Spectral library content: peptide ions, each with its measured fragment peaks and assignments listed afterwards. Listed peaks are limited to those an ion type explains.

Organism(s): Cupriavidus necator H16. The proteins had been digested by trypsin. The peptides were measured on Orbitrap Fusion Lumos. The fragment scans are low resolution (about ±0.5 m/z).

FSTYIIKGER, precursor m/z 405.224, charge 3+
mz=120.03 | height=100 | ann=F immonium
mz=135.97 | height=20 | ann=Y immonium
mz=175.08 | height=8 | ann=y1
mz=206.98 | height=10 | ann=a2
mz=343.08 | height=4 | ann=y3-H2O
mz=358.11 | height=5 | ann=y6++
mz=361.12 | height=16 | ann=y3
mz=362.10 | height=3 | ann=y3 isotope
mz=439.66 | height=6 | ann=y7++
mz=489.16 | height=28 | ann=y4
mz=602.23 | height=46 | ann=y5
mz=603.31 | height=9 | ann=y5 isotope
mz=715.33 | height=18 | ann=y6
mz=878.45 | height=14 | ann=y7
mz=879.32 | height=6 | ann=y7 isotope
Confidence: near certain, 99%

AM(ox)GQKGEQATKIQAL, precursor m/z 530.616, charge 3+
mz=132.05 | height=38 | ann=y1
mz=203.08 | height=24 | ann=y2
mz=218.99 | height=19 | ann=b2
mz=404.10 | height=19 | ann=b4
mz=423.68 | height=12 | ann=b8++
mz=572.32 | height=11 | ann=y5
mz=673.33 | height=25 | ann=y6
mz=686.85 | height=33 | ann=y13++
mz=718.21 | height=14 | ann=b7
mz=744.31 | height=100 | ann=y7
mz=745.30 | height=18 | ann=y7 isotope
mz=846.27 | height=10 | ann=b8
mz=1058.55 | height=9 | ann=y10
Confidence: near certain, 99%

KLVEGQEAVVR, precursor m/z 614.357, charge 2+
mz=174.97 | height=14 | ann=y1
mz=214.13 | height=4 | ann=a2
mz=223.98 | height=4 | ann=b2-H2O
mz=242.11 | height=18 | ann=b2
mz=313.19 | height=10 | ann=a3
mz=323.20 | height=11 | ann=b3-H2O
mz=341.17 | height=17 | ann=b3
mz=373.07 | height=16 | ann=y3
mz=452.25 | height=6 | ann=b4-H2O
mz=470.16 | height=19 | ann=b4
mz=555.18 | height=4 | ann=y5-H2O
mz=740.30 | height=4 | ann=y7-H2O
mz=758.33 | height=36 | ann=y7
mz=759.14 | height=9 | ann=y7 isotope
mz=887.33 | height=51 | ann=y8
mz=888.47 | height=11 | ann=y8 isotope
mz=986.40 | height=100 | ann=y9
mz=987.48 | height=27 | ann=y9 isotope
mz=1053.45 | height=15 | ann=b10
mz=1081.48 | height=6 | ann=y10-H2O
mz=1099.45 | height=36 | ann=y10
Confidence: near certain, 99%

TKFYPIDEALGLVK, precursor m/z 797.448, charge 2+
mz=128.99 | height=43 | ann=y1-H2O
mz=135.99 | height=47 | ann=Y immonium
mz=229.97 | height=40 | ann=b2
mz=512.23 | height=29 | ann=y5-NH3 or a4
mz=540.20 | height=51 | ann=b4
mz=729.21 | height=22 | ann=y7
mz=957.41 | height=35 | ann=y9
mz=1054.51 | height=100 | ann=y10
mz=1065.40 | height=21 | ann=b9
mz=1364.60 | height=45 | ann=y12
Confidence: near certain, 98%